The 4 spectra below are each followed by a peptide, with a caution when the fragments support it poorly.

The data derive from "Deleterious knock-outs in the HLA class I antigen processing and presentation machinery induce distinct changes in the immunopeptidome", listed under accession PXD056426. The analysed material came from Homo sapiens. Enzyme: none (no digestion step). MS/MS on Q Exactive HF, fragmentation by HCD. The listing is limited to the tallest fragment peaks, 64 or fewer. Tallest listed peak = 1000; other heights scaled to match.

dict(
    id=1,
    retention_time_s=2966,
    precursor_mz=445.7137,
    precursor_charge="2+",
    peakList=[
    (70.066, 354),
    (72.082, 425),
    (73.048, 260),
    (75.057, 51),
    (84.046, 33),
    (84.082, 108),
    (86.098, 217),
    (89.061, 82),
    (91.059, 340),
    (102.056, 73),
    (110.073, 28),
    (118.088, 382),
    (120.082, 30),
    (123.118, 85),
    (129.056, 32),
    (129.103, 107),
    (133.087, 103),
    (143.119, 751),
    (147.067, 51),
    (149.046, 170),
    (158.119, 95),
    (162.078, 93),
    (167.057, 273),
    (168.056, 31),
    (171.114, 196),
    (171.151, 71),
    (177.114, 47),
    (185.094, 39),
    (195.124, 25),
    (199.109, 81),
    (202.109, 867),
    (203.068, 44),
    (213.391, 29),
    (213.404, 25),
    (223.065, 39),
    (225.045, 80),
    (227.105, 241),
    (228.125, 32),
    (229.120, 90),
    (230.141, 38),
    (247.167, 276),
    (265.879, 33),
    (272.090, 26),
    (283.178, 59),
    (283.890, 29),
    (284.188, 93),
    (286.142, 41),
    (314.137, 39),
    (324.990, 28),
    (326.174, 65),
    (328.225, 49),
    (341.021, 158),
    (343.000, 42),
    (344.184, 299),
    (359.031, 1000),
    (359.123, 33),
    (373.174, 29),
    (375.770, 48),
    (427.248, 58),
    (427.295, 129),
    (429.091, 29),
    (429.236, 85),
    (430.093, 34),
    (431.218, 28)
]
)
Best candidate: GIDSSSPEV
ID confidence: 99%
Other contenders: none found
Peak assignments:
118.088 y1
344.184 y3
431.218 y4
171.114 b2
286.142 b3
373.174 b4
229.120 y2-H2O
326.174 y3-H2O
143.119 a2
314.137 internal SPE
70.066 Imm-P
72.082 Imm-V
84.046 Imm-E-H2O
86.098 Imm-L/I
102.056 Imm-E

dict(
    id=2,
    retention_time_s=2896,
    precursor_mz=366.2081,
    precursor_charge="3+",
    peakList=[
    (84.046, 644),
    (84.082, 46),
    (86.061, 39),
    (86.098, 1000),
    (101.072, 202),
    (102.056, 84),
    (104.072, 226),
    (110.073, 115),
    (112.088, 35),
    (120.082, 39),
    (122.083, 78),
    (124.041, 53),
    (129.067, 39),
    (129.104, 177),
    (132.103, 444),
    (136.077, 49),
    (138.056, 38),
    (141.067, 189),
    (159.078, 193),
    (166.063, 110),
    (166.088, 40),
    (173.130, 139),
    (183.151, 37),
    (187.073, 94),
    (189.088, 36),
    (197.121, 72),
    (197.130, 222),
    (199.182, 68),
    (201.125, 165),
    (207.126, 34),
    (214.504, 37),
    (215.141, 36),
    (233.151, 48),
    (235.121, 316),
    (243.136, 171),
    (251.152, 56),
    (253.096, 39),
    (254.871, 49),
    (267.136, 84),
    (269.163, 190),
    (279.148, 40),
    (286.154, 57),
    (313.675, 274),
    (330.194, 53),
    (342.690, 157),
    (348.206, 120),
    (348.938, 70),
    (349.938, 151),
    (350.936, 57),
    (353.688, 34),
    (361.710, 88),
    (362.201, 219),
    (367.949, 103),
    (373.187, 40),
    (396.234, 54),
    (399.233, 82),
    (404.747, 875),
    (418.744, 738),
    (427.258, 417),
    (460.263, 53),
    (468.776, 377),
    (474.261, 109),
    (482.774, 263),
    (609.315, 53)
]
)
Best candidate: GEILHDAKTL
ID confidence: 99%
Other contenders: none found
Peak assignments:
132.103 y1
233.151 y2
342.690 y6^2+
399.233 y7^2+
187.073 b2
215.141 y2-H2O
474.261 b9-H2O^2+
159.078 a2
84.046 Imm-E-H2O
84.082 Imm-K-NH3
86.098 Imm-L/I
102.056 Imm-E
110.073 Imm-H

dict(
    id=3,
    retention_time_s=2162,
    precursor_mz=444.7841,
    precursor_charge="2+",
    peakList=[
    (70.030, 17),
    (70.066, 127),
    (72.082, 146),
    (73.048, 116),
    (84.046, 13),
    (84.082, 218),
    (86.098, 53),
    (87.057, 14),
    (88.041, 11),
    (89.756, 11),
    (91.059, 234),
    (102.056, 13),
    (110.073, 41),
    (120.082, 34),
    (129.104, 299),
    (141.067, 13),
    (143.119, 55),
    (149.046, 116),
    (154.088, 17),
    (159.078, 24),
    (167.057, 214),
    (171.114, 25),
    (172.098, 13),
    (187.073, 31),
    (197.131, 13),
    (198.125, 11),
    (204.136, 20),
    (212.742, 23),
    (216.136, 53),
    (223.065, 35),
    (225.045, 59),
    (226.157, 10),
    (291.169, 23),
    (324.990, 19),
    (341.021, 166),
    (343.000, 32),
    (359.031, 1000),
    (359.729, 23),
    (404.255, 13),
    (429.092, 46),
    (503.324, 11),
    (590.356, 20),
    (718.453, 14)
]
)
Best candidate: GLKSLVSKG
ID confidence: 60%
Other contenders: GIKSLVSKG [25%]
The sequence fits with Ile and with Leu.
Peak assignments, assuming the first:
204.136 y2
291.169 y3
503.324 y5
590.356 y6
718.453 y7
359.729 y7^2+
171.114 b2
143.119 a2
72.082 Imm-V
84.082 Imm-K-NH3
86.098 Imm-L/I

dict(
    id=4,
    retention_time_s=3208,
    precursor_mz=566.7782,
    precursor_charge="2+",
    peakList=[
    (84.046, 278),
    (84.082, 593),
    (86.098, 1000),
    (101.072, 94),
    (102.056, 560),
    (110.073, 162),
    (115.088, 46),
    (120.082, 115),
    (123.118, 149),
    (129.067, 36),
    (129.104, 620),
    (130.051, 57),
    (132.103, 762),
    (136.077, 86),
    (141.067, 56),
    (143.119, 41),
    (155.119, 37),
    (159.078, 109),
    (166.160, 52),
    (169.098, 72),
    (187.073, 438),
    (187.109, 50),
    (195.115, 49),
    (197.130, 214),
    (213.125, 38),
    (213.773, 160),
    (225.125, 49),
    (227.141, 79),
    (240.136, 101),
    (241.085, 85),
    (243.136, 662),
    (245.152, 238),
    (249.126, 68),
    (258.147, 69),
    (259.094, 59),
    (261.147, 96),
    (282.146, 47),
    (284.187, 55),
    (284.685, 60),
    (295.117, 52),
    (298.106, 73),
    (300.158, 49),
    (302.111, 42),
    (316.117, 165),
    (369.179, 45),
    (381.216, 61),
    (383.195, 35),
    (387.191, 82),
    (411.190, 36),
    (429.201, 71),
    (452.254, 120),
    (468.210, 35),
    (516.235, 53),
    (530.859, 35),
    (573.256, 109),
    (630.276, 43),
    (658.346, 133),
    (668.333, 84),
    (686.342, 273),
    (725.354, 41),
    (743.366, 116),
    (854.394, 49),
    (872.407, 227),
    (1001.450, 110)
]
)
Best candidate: KEEEGIGEEL
ID confidence: 99%
Other contenders: none found
Peak assignments:
132.103 y1
261.147 y2
258.147 b2
387.191 b3
516.235 b4
573.256 b5
686.342 b6
743.366 b7
872.407 b8
1001.450 b9
243.136 y2-H2O
429.201 y4-H2O
240.136 b2-H2O
369.179 b3-H2O
668.333 b6-H2O
725.354 b7-H2O
854.394 b8-H2O
658.346 a6
159.078 internal EG-CO
187.073 internal EG
241.085 internal EE-H2O
259.094 internal EE
282.146 internal EGI-H2O
298.106 internal EEG-H2O
300.158 internal EGI
316.117 internal EEG
84.046 Imm-E-H2O
84.082 Imm-K-NH3
86.098 Imm-L/I
102.056 Imm-E